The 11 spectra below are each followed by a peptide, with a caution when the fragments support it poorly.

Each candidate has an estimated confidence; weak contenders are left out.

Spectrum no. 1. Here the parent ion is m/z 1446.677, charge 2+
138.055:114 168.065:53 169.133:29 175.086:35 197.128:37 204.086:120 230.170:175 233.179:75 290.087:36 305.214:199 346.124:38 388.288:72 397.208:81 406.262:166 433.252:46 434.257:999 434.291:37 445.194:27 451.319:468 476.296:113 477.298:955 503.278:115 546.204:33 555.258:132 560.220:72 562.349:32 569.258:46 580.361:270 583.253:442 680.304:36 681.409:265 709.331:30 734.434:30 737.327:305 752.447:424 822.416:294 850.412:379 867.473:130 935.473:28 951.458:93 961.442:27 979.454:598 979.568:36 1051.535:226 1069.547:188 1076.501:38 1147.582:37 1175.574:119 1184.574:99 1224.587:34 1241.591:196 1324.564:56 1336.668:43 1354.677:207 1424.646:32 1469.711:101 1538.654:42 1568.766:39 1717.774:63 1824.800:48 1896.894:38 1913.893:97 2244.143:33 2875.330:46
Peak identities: b1 at 434.257, b6 at 979.454, y1 at 451.319, b2 at 583.253, y4 at 752.447, b5 at 850.412, b4 at 737.327, a5 at 822.416, y2 at 580.361, y3 at 681.409, y6-18 at 1051.535, y9 at 1354.677, whole tag at 305.214, y8 at 1241.591, y6 at 1069.547, a1 at 406.262, a2 at 555.258, y5 at 867.473, b8 at 1175.574, y10 at 1469.711, y7 at 1184.574, y14 at 1913.893, a6 at 951.458, internal-PGIE at 397.208, internal-PVC[+45.9877]VD at 560.220, y12 at 1717.774, b9 at 1324.564, y9-18 at 1336.668, b11 at 1538.654, y11 at 1568.766, b7 at 1076.501, internal-PVC[+45.9877] at 346.124, internal-PV at 197.128, a8 at 1147.582, y1-17 at 434.291, b3 at 680.304, y2-18 at 562.349, y4-18 at 734.434, a4 at 709.331, internal-PV-28 at 169.133, internal-PVC[+45.9877]V at 445.194, b6-18 at 961.442
Peptide candidates:
1. [+304.2071]-EC[+45.9877]PGIEPVC[+45.9877]VDLGDW[+15.9949]DATEK[+304.2071] (40%)

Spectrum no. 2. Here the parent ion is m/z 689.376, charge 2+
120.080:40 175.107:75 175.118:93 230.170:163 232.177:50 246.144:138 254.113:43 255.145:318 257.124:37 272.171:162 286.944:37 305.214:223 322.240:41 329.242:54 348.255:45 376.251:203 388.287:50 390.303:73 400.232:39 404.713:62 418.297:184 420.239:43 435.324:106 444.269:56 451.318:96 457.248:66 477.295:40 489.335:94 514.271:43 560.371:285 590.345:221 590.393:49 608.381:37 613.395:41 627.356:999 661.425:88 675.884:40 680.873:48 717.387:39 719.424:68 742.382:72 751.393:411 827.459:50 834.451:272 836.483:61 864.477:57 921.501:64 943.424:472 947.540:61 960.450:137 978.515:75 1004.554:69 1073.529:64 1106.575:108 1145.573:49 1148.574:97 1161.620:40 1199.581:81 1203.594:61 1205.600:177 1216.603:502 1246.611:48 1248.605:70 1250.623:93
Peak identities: y6 at 627.356, y8-17 at 943.424, b3 at 751.393, y2-17 at 255.145, whole tag at 305.214, b1 at 418.297, y2 at 272.171, y8 at 960.450, b7 at 1106.575, y1 at 175.118, b6 at 978.515, a1 at 390.303, y7 at 742.382, y4 at 457.248, b5 at 921.501, a4 at 836.483, b4 at 864.477, y5 at 514.271, y3 at 400.232
Peptide candidates:
1. [TMTpro]-LW[Dioxidation]DIGGQPR (80%)
2. [TMTpro]-IW[Dioxidation]DIGGQPR (10%)
Mass alone cannot separate the I and L versions.

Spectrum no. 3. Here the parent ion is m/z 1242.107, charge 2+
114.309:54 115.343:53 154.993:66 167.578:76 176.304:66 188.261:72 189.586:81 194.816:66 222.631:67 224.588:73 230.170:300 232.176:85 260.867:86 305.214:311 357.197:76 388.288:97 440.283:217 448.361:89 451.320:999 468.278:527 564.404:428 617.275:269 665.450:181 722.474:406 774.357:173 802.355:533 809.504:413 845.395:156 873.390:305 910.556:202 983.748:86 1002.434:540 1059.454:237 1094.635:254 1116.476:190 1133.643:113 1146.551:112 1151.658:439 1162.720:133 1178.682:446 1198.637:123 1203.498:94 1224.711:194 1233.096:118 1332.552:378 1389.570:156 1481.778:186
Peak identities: y1 at 451.320, b6 at 1002.434, b4 at 802.355, b1 at 468.278, y9 at 1151.658, y2 at 564.404, y5 at 809.504, y4 at 722.474, b10 at 1332.552, whole tag at 305.214, b5 at 873.390, b2 at 617.275, y8 at 1094.635, b7 at 1059.454, a1 at 440.283, y6 at 910.556, b8 at 1116.476, y13 at 1481.778, y3 at 665.450, a4 at 774.357, b11 at 1389.570, a5 at 845.395, p-18^2 at 1233.096, y9-18 at 1133.643, b9 at 1203.498
Peptide candidates:
1. [+304.2071]-YC[+45.9877]GQAEGGSEGPSTSGTLK[+304.2071] (90%)

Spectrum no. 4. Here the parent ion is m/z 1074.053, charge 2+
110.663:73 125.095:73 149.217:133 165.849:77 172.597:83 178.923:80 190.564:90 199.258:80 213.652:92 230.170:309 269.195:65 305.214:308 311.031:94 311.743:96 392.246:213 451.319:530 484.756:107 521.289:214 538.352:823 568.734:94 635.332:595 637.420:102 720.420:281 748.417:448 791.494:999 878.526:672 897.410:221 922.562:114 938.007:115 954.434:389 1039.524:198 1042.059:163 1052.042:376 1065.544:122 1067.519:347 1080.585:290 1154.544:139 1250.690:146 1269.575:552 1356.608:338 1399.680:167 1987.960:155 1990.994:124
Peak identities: y5 at 791.494, y2 at 538.352, y6 at 878.526, b3 at 635.332, b9 at 1269.575, y1 at 451.319, b4 at 748.417, b6 at 954.434, b7 at 1067.519, b10 at 1356.608, whole tag at 305.214, y8 at 1080.585, a4 at 720.420, b5 at 897.410, b2 at 521.289, b1 at 392.246, a7 at 1039.524, y11 at 1399.680, y10 at 1250.690, b8 at 1154.544, p-17^2 at 1065.544, y3 at 637.420
Peptide candidates:
1. [+304.2071]-SENIC[+45.9877]GLSDSPGVSK[+304.2071] (90%)

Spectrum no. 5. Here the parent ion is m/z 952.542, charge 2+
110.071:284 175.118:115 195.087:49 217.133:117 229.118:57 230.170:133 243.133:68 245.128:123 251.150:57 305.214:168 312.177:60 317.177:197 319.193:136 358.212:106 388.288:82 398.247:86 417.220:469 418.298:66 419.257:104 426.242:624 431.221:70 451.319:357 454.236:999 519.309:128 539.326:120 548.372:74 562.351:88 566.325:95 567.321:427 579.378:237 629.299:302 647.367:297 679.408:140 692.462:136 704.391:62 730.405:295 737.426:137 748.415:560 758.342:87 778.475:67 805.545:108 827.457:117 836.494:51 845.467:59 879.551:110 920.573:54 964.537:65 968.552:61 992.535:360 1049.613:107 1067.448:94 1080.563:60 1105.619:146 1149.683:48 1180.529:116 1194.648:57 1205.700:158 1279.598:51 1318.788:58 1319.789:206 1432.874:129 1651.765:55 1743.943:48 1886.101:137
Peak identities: y1 at 451.319, y2 at 579.378, whole tag at 305.214, b3 at 679.408, b1 at 419.257, b2 at 566.325, y2-17 at 562.351, b4 at 778.475, b5 at 968.552
Peptide candidates:
1. [TMTpro]-NFIVW[Trp->Kynurenin]LEDQK[TMTpro] (40%)

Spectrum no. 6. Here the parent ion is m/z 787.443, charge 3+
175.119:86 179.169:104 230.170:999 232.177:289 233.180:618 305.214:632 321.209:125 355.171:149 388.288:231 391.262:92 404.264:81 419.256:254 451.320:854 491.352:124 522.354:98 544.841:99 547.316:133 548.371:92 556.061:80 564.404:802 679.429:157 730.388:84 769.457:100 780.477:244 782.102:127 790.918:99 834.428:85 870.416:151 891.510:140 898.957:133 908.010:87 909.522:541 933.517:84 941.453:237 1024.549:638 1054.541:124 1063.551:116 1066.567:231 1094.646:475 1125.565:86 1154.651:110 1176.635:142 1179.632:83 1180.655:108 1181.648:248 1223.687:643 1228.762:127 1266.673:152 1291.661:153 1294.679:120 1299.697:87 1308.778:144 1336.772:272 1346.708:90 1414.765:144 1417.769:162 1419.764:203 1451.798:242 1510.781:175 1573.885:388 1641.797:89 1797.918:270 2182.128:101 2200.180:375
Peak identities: y1 at 451.320, y2 at 564.404, b5 at 1223.687, y6 at 1024.549, whole tag at 305.214, y5 at 909.522, b4 at 1094.646, b6 at 1336.772, b1 at 419.256, y4 at 780.477, b7 at 1451.798, y3 at 679.429, y8 at 1266.673, a6 at 1308.778, y5-18 at 891.510, b10^2 at 898.957, b2 at 547.316, p^2 at 1180.655, b8^2 at 790.918, a1 at 391.262
Peptide candidates:
1. [TMTpro]-NQK[TMTpro]DEIN[Deamidated]ETDLK[TMTpro] (99%)
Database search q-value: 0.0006 | Residues whose order the peaks leave open: K3-D4

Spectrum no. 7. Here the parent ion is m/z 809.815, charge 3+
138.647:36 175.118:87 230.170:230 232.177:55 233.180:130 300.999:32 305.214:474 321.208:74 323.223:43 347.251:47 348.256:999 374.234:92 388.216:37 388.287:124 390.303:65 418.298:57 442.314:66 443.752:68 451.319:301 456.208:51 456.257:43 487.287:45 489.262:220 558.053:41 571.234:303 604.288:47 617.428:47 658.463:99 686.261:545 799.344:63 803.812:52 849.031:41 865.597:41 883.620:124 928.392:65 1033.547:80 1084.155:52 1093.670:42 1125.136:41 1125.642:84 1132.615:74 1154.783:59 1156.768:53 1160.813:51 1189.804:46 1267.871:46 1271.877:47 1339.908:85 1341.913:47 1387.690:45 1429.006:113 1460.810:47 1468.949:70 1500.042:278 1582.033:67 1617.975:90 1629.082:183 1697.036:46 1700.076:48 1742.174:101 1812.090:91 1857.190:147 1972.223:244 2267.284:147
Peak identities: b3 at 686.261, whole tag at 305.214, b2 at 571.234, y1 at 451.319, y5 at 1500.042, y9 at 1972.223, y6 at 1629.082, y8 at 1857.190, y2 at 883.620, y4 at 1429.006, y7 at 1742.174, y3^2 at 658.463, y2^2 at 442.314, b5 at 928.392, b4 at 799.344, p-18^3 at 803.812, b1 at 456.208, internal-ALK[+304.2071] at 617.428
Peptide candidates:
1. [+304.2071]-C[+47.9847]DDLEALK[+304.2071]K[+304.2071]K[+304.2071] (40%)

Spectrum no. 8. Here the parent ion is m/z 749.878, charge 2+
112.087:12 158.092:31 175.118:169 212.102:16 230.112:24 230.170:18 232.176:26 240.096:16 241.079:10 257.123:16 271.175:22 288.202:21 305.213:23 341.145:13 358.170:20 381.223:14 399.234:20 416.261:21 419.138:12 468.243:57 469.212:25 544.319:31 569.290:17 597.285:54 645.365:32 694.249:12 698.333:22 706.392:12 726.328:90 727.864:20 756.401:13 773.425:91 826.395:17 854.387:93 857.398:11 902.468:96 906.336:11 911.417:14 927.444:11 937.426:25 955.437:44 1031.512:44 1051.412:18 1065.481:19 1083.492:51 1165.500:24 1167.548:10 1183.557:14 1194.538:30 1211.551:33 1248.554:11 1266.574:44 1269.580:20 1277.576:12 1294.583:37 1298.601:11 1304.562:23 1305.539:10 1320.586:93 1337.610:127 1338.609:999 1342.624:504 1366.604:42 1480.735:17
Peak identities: y1 at 175.118, y7 at 902.468, b4 at 854.387, y6 at 773.425, b3 at 726.328, b1 at 468.243, b2 at 597.285, b6 at 1083.492, y8 at 1031.512, b5 at 955.437, b7 at 1211.551, y5 at 645.365, y1-17 at 158.092, y4 at 544.319, b5-18 at 937.426, whole tag at 305.213, a3 at 698.333, y2-17 at 271.175, y2 at 288.202, y3 at 416.261, y3-17 at 399.234, internal-QTQ at 358.170, b6-18 at 1065.481, a2 at 569.290, a4 at 826.395, a7 at 1183.557, y6-17 at 756.401, Imm-R-17 at 112.087, a5 at 927.444
Peptide candidates:
1. [TMTpro]-M[Dioxidation]EEQTQQIR (90%)
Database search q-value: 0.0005 | Residues whose order the peaks leave open: none

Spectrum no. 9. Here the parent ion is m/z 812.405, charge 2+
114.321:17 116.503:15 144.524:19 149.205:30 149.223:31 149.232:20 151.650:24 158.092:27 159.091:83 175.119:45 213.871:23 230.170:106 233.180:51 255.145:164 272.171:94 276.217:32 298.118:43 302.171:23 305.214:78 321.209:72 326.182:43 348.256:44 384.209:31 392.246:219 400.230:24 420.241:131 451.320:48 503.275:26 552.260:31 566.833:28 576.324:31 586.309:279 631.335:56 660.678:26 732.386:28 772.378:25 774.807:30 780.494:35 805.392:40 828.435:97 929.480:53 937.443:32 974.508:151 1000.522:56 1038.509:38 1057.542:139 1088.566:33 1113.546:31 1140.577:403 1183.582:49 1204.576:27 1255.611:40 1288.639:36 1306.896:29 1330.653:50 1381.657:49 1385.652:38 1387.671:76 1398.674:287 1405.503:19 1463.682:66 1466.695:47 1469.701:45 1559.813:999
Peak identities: y10-64 at 1140.577, y4 at 586.309, a1 at 392.246, y2-17 at 255.145, b7-64 at 974.508, y9 at 1057.542, b1 at 420.241, y6 at 828.435, y2 at 272.171, Imm-W at 159.091, whole tag at 305.214, b4-64 at 631.335, y8 at 1000.522, y7 at 929.480, y1 at 175.119, b7 at 1038.509, b9-64 at 1288.639, b5-64 at 732.386, y1-17 at 158.092, y10 at 1204.576, b2-64 at 503.275, y3 at 400.230
Peptide candidates:
1. [TMTpro]-DM[Oxidation]GATLEWQPR (90%)
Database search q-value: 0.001 | Residues whose order the peaks leave open: L6-E7

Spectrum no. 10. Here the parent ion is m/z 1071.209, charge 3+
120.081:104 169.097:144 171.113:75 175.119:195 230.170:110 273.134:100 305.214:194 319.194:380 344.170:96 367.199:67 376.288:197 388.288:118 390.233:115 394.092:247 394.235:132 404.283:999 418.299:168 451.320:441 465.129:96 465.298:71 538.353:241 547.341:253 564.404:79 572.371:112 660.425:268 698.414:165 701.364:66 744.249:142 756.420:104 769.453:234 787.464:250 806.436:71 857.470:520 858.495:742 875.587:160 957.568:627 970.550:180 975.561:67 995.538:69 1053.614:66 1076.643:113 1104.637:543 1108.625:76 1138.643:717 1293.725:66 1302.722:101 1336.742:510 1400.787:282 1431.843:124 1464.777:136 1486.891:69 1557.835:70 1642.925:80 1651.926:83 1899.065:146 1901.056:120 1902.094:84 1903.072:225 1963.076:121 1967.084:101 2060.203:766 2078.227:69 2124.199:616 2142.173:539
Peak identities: b1 at 404.283, b7 at 858.495, y7 at 1138.643, b8 at 957.568, b9 at 1104.637, y4 at 857.470, y9 at 1336.742, y1 at 451.320, b6 at 787.464, internal-PC[+45.9877]M[+15.9949] at 394.092, y2 at 538.353, b6-18 at 769.453, a1 at 376.288, whole tag at 305.214, y5 at 970.550, b5-18 at 698.414, internal-PA at 169.097, a9 at 1076.643, b3 at 572.371, y3 at 756.420, Imm-F at 120.081, internal-PC[+45.9877]M[+15.9949]A at 465.129, internal-AV at 171.113, internal-PTPA at 367.199
Peptide candidates:
1. [+304.2071]-VPAGSAAVFPC[+45.9877]M[+15.9949]ASGYPTPAITW[+31.9898]SK[+304.2071] (30%)
2. [+304.2071]-VPAGSAAVFP[+15.9949]C[+45.9877]MASGYPTPAITW[+31.9898]SK[+304.2071] (10%)
The doubt is over which residue is modified.

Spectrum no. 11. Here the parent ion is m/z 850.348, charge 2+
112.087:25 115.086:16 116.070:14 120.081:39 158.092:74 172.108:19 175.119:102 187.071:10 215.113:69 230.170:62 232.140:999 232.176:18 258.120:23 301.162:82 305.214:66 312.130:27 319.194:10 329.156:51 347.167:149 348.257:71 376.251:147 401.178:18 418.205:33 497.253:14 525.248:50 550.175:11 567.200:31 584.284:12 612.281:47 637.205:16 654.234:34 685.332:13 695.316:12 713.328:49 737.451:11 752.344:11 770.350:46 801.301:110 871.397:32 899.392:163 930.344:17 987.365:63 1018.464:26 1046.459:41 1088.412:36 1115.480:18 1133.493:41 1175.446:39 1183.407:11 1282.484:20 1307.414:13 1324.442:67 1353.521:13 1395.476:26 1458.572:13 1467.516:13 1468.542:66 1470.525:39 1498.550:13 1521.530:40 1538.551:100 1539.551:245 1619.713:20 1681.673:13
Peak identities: y2 at 232.140, b6 at 899.392, y3 at 347.167, b1 at 376.251, y7 at 801.301, y1 at 175.119, y1-17 at 158.092, a1 at 348.257, y2-17 at 215.113, y12 at 1324.442, whole tag at 305.214, b11 at 1468.542, y9 at 987.365, y3-18 at 329.156, b2 at 525.248, b4 at 713.328, b3 at 612.281, b5 at 770.350, b7 at 1046.459, b8 at 1133.493, y11 at 1175.446, Imm-F at 120.081, y10 at 1088.412, y6 at 654.234, y4 at 418.205, a6 at 871.397, y5 at 567.200, a7 at 1018.464, Imm-R-17 at 112.087, b9 at 1282.484, y4-17 at 401.178, b8-18 at 1115.480, y8 at 930.344, y6-17 at 637.205, a2 at 497.253, y12-17 at 1307.414, a4 at 685.332, b10 at 1353.521, a3 at 584.284, b4-18 at 695.316, y5-17 at 550.175, b5-18 at 752.344, internal-GE at 187.071
Peptide candidates:
1. [+304.2071]-AC[+45.9877]STGEFSC[+45.9877]AN[+0.9840]GR (90%)

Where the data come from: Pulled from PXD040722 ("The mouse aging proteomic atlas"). Species of origin: Mus musculus. Proteomic atlas of aging across eight mouse tissues (aorta, brain, heart, kidney, liver, lung, gastrocnemius muscle, abdominal skin) from male mice aged 6, 15, 24 and 30 months, with 4 biological replicates per age. Whole-tissue lysates and, for five tissues, a low-soluble protein-enriched fraction were analysed with TMT16plex labelling, so each multiplexed run combines all ages. Protease used: trypsin. Mass spectrometer: Orbitrap Fusion Lumos.